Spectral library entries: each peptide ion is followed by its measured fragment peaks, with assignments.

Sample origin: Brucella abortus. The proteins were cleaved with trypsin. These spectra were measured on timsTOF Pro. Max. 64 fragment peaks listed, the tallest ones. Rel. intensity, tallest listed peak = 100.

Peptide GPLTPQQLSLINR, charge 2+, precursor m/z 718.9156
241.177 2
250.155 5 b3-H2O
267.064 2
268.164 7 b3
289.161 2 y2
312.191 2 int(PLT)
324.176 2
324.184 6
324.191 10
334.180 2
341.218 12 a4
341.233 2
351.206 12 b4-H2O
354.178 2 int(PQQ)
369.213 13 b4
402.244 4 y3
438.277 2
442.274 2
449.198 2
483.289 3
486.285 3 y8²⁺
515.330 5 y4
526.300 6 y9-NH3²⁺
544.778 2
550.321 2
553.800 2
555.303 2
557.230 3
576.322 2 b6-H2O
586.734 2
586.837 3
594.329 3 b6
602.364 10 y5
622.344 2
642.353 2
645.222 2
662.267 2
662.320 2
665.372 2
683.359 2
698.401 2
700.910 2
701.404 17
711.899 2
712.474 3
715.449 12 y6
738.417 2
796.364 2
843.495 4 y7
844.510 4
852.246 2
854.476 2
861.428 3
881.517 2
969.565 2
971.544 2
971.564 4 y8
1051.608 2
1068.617 94 y9
1137.538 2
1169.661 38 y10
1418.812 24
1435.937 5
1436.827 100 p
Match probability: 0.99

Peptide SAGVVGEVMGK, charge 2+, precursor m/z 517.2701
227.101 10
238.120 5
251.112 6
260.907 11
270.149 7
276.166 6
286.139 20 int(VGE)
287.158 5
287.173 13 a4
299.171 7
315.167 5 b4
318.120 8
328.211 8
335.171 38 y3
353.154 8
370.216 7
386.211 8
387.139 6
387.238 6
403.167 5
409.724 10 y8²⁺
416.725 7
441.802 5
464.217 6
466.259 5
478.764 8
499.220 8
508.780 6
523.298 6
544.260 6
549.270 6
554.255 6
554.814 7
561.274 7
577.256 6
589.268 6
600.302 5 b7
604.270 5
610.310 9
620.310 100 y6
631.809 10
635.002 6
635.267 19
637.270 6
646.348 23
673.345 8
686.409 7
688.265 7
701.380 6
705.395 5
706.282 5
712.317 5
719.378 56 y7
743.370 5
761.387 28
819.453 8
821.352 30
825.391 9
851.419 9
874.455 9
875.465 69 y9
876.501 5
923.447 5
946.505 7 y10
Match probability: 0.99